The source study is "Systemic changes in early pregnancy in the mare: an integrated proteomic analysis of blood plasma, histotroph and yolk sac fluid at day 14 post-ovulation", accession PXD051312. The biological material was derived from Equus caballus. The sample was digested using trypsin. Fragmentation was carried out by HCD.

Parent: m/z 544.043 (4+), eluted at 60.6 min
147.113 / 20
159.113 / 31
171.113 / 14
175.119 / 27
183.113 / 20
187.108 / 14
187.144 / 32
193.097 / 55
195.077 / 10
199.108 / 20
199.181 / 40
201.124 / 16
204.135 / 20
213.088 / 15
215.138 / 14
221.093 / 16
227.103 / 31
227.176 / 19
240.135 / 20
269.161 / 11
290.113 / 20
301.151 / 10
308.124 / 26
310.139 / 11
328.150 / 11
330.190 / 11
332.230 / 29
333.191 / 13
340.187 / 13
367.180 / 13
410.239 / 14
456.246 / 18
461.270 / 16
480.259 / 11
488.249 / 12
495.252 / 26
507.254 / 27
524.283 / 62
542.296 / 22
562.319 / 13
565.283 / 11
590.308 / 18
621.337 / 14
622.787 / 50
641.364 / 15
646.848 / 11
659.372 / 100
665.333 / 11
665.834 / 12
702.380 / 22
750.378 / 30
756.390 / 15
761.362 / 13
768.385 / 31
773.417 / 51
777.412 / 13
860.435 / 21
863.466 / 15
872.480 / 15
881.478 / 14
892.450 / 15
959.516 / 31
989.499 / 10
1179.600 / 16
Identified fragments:
y1 147.113
internal LG 171.113
y2-NH3 187.108
internal GY-CO 193.097
internal PT 199.108
internal LL-CO 199.181
a2 201.124
y2 204.135
internal GY 221.093
internal PE 227.103
internal LL 227.176
internal GYS-H2O 290.113
internal SVN 301.151
internal GYS 308.124
internal PTE-H2O 310.139
internal PTE 328.150
y6^2+ 330.190
y3 332.230
b3-NH3 340.187
b4-H2O 410.239
internal PTEK 456.246
y4 461.270
y9^2+ 480.259
b5-H2O 524.283
b5 542.296
y5 562.319
y11^2+ 590.308
b6-H2O 621.337
y6-H2O 641.364
y12^2+ 646.848
y6 659.372
b7-H2O 750.378
y7-NH3 756.390
b7 768.385
y7 773.417
b8-H2O 863.466
y8 872.480
b8 881.478
y9 959.516
y11 1179.600
Candidate: EVKANPELLGYSVNPTEKGK (confident)
Modified residues: none; Theoretical neutral mass: 2172.1426 Da; Intensity explained: 67%; Neutral mass: 2172.143 Da